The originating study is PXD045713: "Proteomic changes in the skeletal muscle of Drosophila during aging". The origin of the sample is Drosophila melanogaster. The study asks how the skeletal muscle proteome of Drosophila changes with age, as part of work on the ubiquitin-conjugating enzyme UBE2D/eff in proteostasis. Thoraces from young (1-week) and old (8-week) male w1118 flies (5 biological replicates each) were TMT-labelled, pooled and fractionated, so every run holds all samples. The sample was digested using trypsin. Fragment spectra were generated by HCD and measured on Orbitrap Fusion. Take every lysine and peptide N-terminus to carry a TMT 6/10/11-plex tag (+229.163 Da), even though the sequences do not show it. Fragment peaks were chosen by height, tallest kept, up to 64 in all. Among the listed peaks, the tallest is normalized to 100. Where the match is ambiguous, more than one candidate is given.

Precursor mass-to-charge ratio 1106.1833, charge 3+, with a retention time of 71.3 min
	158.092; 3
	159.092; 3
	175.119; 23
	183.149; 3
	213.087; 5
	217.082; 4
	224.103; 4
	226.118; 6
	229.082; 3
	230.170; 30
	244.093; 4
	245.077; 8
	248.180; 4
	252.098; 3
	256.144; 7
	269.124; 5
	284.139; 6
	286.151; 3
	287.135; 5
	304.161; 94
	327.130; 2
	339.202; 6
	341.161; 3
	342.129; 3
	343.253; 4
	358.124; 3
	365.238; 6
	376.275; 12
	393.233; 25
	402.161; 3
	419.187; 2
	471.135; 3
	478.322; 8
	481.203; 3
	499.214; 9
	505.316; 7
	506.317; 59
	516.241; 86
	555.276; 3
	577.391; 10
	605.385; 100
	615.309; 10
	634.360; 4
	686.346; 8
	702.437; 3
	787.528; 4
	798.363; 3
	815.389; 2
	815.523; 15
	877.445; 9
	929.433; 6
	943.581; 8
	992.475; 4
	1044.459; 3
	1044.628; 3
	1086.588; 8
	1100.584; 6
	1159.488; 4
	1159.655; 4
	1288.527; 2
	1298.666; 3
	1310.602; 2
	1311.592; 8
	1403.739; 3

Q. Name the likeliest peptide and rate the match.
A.
1) YLVPIQTDQDQTDGPQEDDNEAVPDER | confident

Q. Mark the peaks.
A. 605.385 b3, 304.161 y2, 516.241 y4, 506.317 b2, 230.170 tag ion, 393.233 b1, 175.119 y1, 815.523 b5, 577.391 a3, 615.309 y5, 499.214 y4-NH3, 245.077 ED internal, 943.581 b6, 478.322 a2, 686.346 y6, 365.238 a1, 339.202 PIQ internal, 929.433 y8, 226.118 PQ internal, 287.135 y2-NH3, 213.087 PD internal, 1159.488 y10, 244.093 DQ internal, 1159.655 b8, 787.528 a5, 217.082 TD internal, 286.151 y2-H2O, 702.437 b4, 798.363 y7-NH3, 1044.459 y9, 342.129 PDE internal, 158.092 y1-NH3, 402.161 y3-NH3, 555.276 PIQTD internal, 1044.628 b7, 815.389 y7, 1288.527 y11, 419.187 y3

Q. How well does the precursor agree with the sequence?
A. Referenced to the computed m/z of 1106.1812, the error is +1.9 ppm.

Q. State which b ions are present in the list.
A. b1, b2, b3, b4, b5, b6, b7 and b8.

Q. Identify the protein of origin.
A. Isoform B of Lipid storage droplets surface-binding protein 1 (Lsd-1, Q9VCI3-2), residues 79 to 105.